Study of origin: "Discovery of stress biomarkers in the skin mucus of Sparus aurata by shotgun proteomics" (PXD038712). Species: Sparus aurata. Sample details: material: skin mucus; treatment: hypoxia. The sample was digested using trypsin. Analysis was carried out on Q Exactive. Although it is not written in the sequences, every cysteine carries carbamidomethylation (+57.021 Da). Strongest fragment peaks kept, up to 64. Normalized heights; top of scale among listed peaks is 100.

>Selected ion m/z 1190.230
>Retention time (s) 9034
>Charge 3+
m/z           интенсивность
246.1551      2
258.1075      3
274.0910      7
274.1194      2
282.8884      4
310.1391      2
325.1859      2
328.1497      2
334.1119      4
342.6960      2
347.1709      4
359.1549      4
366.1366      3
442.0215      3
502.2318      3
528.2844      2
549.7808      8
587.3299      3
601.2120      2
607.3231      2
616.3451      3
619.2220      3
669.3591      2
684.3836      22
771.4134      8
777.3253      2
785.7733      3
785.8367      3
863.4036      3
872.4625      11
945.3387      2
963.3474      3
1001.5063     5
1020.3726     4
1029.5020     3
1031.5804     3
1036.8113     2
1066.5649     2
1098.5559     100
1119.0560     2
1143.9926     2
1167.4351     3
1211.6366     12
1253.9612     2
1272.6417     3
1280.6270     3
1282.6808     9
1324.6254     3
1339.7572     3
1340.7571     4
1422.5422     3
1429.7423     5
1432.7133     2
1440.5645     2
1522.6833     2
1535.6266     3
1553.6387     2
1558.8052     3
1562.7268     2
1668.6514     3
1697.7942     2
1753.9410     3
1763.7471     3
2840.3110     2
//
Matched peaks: 246.1551: y2, 258.1075: int(EQ), 274.1194: int(CL), 310.1391: int(PET-H2O), 328.1497: int(PET), 342.6960: y6^2+, 347.1709: int(QFA), 359.1549: int(TEQ), 502.2318: int(CLLD), 549.7808: y10^2+, 587.3299: y5, 601.2120: b6-H2O, 619.2220: b6, 684.3836: y6, 771.4134: y7, 872.4625: y8, 945.3387: b9-H2O, 963.3474: b9, 1001.5063: y9, 1020.3726: b10, 1098.5559: y10, 1167.4351: b11, 1211.6366: y11, 1282.6808: y12, 1422.5422: b13-H2O, 1429.7423: y13, 1440.5645: b13, 1535.6266: b14-H2O, 1553.6387: b14, 1668.6514: b15, 1763.7471: b16-H2O
Matches: {"AETDSDSEQGFCLLDLTEQFALPETSPPMLAR": "high, 90%"}
Formula: C153H238N38O56S2
Calculated mass: 3567.6385 Da
Matched intensity: 73%
Source protein: Phosphatidylinositol 3-kinase regulatory subunit alpha (PIK3R1, A0A671WK11)
Location: 104-135
Taxon: Sparus aurata
Observed mass: 3567.668 Da
Residues whose order the peaks leave open: A1-D6, S7-Q9, C12-L13, L16-Q19, P28-L30, A31-R32